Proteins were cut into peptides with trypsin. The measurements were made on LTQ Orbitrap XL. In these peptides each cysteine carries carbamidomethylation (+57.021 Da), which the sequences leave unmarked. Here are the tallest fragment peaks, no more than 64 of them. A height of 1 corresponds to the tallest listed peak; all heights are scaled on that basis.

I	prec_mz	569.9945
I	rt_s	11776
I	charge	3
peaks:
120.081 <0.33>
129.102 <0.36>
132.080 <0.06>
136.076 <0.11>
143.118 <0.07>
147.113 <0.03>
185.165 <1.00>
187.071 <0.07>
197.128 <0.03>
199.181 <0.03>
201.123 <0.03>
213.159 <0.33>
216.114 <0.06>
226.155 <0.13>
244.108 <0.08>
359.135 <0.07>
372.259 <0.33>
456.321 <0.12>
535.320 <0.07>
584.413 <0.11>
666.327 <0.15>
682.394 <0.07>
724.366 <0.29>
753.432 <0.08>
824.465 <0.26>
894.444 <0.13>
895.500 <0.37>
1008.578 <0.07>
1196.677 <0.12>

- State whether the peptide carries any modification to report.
  None.

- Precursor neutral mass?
  (m/z − 1.00728) × 3 = 1706.962 Da.

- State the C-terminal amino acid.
  K, lysine.

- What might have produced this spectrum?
  LVEGISTLAAAFYPKK
Confidence: confident

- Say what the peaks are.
  147.113 (y1) | 372.259 (y3) | 535.320 (y4) | 682.394 (y5) | 753.432 (y6) | 824.465 (y7) | 895.500 (y8) | 1008.578 (y9) | 1196.677 (y11) | 213.159 (b2) | 129.102 (y1-H2O) | 185.165 (a2) | 187.071 (internal EG) | 201.123 (internal IS) | 226.155 (internal PK) | 120.081 (imm F) | 136.076 (imm Y)

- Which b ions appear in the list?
  b2.

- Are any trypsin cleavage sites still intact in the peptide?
  Yes: after K15 (1 in all).